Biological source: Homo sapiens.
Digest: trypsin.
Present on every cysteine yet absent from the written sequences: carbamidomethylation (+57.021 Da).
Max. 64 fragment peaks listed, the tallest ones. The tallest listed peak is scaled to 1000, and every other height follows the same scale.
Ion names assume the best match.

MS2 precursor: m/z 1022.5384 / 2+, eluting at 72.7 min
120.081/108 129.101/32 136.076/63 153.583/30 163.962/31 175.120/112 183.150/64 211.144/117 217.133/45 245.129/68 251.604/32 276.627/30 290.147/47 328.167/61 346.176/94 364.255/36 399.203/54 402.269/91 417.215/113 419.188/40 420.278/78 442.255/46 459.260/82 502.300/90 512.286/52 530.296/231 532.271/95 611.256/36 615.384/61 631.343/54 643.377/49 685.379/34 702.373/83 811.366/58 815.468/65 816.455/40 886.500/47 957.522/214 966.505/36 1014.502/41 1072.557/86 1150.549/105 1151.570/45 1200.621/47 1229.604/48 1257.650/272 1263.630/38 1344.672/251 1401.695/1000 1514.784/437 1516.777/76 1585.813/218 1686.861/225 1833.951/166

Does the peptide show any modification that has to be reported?
No, none to report.

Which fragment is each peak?
175.120 = y1 +R; 290.147 = y2 +D; 419.188 = y3 +E; 532.271 = y4 +L; 631.343 = y5 +V; 702.373 = y6 +A; 815.468 = y7 +L; 886.500 = y8 +A; 957.522 = y9 +A; 1072.557 = y10 +D; 1200.621 = y11 +Q; 1257.650 = y12 +G; 1344.672 = y13 +S; 1401.695 = y14 +G; 1514.784 = y15 +L; 1585.813 = y16 +A; 1686.861 = y17 +T; 1833.951 = y18 +F; 211.144 = b2 +LP; 459.260 = b4 +FT; 530.296 = b5 +A; 643.377 = b6 +L; 1229.604 = b13; 512.286 = b5-18; 183.150 = a2; 502.300 = a5; 615.384 = a6; 217.133 = int PF-28; 245.129 = int PF; 328.167 = int PFT-18; 346.176 = int PFT; 417.215 = int PFTA; 120.081 = immonium F

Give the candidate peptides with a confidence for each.
LPFTALGSGQDAALAVLEDR, confident

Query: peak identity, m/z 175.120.
The peak at m/z 175.120 is assigned to y1, which represents the last residue (R), charge 1+.

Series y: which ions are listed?
y1, y2, y3, y4, y5, y6, y7, y8, y9, y10, y11, y12, y13, y14, y15, y16, y17 and y18.